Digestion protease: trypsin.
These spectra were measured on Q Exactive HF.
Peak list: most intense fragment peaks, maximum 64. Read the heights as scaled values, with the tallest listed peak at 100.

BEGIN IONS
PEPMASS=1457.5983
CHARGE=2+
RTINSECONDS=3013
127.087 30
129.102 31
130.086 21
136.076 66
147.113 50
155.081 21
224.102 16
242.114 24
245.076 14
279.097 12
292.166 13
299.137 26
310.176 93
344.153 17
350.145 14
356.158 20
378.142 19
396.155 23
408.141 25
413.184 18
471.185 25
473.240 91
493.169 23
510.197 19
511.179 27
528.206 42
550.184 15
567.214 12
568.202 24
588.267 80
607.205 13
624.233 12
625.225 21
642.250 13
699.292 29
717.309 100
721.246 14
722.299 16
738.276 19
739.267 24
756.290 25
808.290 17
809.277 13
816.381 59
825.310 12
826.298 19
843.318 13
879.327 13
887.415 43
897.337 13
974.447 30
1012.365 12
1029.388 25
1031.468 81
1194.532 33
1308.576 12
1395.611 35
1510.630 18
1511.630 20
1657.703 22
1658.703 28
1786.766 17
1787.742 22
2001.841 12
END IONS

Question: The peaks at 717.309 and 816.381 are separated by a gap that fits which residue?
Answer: The difference is 99.072, which corresponds to valine (V), residue mass 99.068.

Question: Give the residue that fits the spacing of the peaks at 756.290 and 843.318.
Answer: The interval measures 87.028 and matches serine (S), residue mass 87.032.

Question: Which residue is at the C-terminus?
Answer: Lysine, i.e. K.

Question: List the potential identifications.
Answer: GPSGNDGGNSADVEFDSNYGSAVEDYYK - secure, 99%

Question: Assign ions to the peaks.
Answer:
mz,ion
717.31,y5
310.18,y2
473.24,y3
1031.47,y9
588.27,y4
136.08,imm. Y
816.38,y6
147.11,y1
887.42,y7
528.21,b6
1395.61,y12
1194.53,y10
129.10,y1-H2O
974.45,y8
127.09,a2
699.29,y5-H2O
1658.70,y14 13C
511.18,b6-NH3
299.14,b4
408.14,int(EDY)
1029.39,b12
756.29,b9
471.19,int(PSGND)
242.11,b3
568.20,b7-NH3
739.27,b9-NH3
396.16,b5-NH3
1657.70,y14
130.09,y1-NH3
625.23,b8-NH3
155.08,b2
356.16,int(PSGN)
1511.63,y13 13C
826.30,b10-NH3
510.20,b6-H2O
738.28,b9-H2O
1510.63,y13
224.10,b3-H2O
245.08,int(ED)
897.34,b11-NH3
843.32,b10
292.17,y2-H2O
642.25,b8
1308.58,y11
567.21,b7-H2O
624.23,b8-H2O
1012.37,b12-NH3
825.31,b10-H2O
279.10,int(DY)